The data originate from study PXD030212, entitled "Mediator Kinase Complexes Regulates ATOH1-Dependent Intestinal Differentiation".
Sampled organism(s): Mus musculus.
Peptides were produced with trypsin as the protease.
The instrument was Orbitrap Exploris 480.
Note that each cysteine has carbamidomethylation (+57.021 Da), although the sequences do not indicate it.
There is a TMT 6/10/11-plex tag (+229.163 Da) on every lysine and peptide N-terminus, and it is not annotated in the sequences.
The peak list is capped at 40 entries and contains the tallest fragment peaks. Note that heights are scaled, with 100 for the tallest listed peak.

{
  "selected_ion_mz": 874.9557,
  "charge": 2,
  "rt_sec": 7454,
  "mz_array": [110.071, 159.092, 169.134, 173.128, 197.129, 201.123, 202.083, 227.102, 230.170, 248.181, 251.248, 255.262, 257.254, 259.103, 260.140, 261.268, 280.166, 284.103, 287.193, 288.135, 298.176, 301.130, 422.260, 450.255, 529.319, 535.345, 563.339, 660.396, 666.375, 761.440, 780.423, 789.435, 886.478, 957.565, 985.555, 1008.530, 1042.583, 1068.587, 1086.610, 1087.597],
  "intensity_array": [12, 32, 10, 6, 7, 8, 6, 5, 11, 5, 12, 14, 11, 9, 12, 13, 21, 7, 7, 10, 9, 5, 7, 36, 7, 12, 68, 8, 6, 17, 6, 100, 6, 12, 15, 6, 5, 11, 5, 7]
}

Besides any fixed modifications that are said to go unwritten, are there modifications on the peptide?
Negative.

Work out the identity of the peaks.
b1 287.193, b2 450.255, b3 563.339, b4 660.396, b5 789.435, b6 886.478, b7 985.555, b8 1086.610, y3-H2O 259.103, b8-H2O 1068.587, a2 422.260, a3 535.345, a5 761.440, a7 957.565, PV-CO internal 169.134, VT-CO internal 173.128, PV internal 197.129, VT internal 201.123, NS internal 202.083, PE internal 227.102, TW-CO internal 260.140, PVT-H2O internal 280.166, TW internal 288.135, PVT internal 298.176, WN internal 301.130, immonium W 159.092, cleaved tag 230.170

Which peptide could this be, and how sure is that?
GYLPEPVTVTWNSG
Assignment confidence: 0.99

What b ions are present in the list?
b1, b2, b3, b4, b5, b6, b7 and b8.